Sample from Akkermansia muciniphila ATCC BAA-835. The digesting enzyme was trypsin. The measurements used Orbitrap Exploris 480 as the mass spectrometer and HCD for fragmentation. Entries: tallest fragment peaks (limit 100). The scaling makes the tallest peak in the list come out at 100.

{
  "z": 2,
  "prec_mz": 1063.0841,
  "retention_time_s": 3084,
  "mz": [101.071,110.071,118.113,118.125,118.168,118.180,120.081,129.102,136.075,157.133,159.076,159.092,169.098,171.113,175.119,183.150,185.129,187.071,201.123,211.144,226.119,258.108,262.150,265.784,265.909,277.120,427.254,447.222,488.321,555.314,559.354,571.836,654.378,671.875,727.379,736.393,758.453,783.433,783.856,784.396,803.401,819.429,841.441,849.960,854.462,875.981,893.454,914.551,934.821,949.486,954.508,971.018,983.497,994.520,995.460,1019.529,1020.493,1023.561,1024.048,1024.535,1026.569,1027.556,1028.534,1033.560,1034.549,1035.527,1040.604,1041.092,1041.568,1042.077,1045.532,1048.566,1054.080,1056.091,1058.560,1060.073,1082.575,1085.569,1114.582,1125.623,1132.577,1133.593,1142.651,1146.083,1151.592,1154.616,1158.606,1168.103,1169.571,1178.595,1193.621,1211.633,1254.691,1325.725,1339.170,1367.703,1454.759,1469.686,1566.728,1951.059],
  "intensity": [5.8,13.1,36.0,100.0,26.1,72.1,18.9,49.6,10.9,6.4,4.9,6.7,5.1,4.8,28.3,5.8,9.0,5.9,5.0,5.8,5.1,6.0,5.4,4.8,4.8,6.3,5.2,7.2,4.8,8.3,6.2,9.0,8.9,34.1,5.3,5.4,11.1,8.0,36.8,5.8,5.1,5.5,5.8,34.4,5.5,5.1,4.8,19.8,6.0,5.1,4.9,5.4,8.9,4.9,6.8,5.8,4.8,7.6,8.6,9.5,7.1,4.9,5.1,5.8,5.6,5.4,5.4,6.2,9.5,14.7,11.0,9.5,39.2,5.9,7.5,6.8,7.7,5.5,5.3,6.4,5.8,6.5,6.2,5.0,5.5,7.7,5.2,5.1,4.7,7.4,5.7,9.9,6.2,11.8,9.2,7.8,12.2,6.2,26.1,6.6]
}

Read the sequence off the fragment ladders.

Converting the precursor at m/z 1063.0841 (2+) to neutral mass gives 2124.154 Da.

Beginning at water plus a proton (19.018), read the y ions from the C-terminus:
y1 175.119: +156.101 = R
y2 262.150: +87.031 = S
y4 488.321: +226.171 = perhaps L/I + L/I
y5 559.354: +71.033 = A
y7 758.453: +199.099 = a gap that could be A + Q
y8 914.551: +156.098 = R
y10 1142.651: +228.100 = a gap that could be D + L/I, or E + V, or M + P, or N + N
Difference between MH+ and the last y ion: 982.51 = an unread stretch

b series, reading in from the N-terminus, initial value a proton (1.007):
b2 185.129: +184.122 = a gap that could be A + L/I
b4 427.254: +242.125 = a gap that could be E + L/I, or K + N
b5 555.314: +128.060 = Q
b6 654.378: +99.064 = V
b7 783.433: +129.055 = E
b8 854.462: +71.029 = A
b9 983.497: +129.035 = E
b10 1082.575: +99.078 = V
b11 1211.633: +129.058 = E
b? 1951.059: +739.426 = an unread stretch
Last b -> MH+ - H2O (whole peptide): 156.09 = R

Putting the steps together: [184.122 Da][242.125 Da]QVEAEVER[199.099 Da]A[226.171 Da]SR. This is not a full sequence.

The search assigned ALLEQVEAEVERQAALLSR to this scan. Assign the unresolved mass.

184.122 = AL (calculated 184.121)
242.125 = LE (calculated 242.127)
199.099 = QA (calculated 199.096)
226.171 = LL (calculated 226.168)
Peptide mass: 2124.154 Da (calculated).

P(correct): 99%
Ion assignments:
- parent-18^2, 1054.080
- y15^2, 849.960
- y12^2, 671.875
- y1, 175.119
- y8, 914.551
- y13-17, 1454.759
- y12-17, 1325.725
- y7, 758.453
- b11, 1211.633
- b2, 185.129
- y10^2, 571.836
- b6, 654.378
- b9, 983.497
- b5, 555.314
- b7, 783.433
- b12, 1367.703
- b10, 1082.575
- y9-17, 1026.569
- b18, 1951.059
- a2, 157.133
- y10-17, 1125.623
- y5, 559.354
- y11-17, 1254.691
- y10, 1142.651
- y15-17^2, 841.441
- immonium Q, 101.071
- b11-18, 1193.621
- b8, 854.462
- b15^2, 819.429
- y13^2, 736.393
- y2, 262.150
- y17^2, 971.018
- y13-18^2, 727.379
- b4, 427.254
- b16^2, 875.981
- y18^2, 1027.556
- y4, 488.321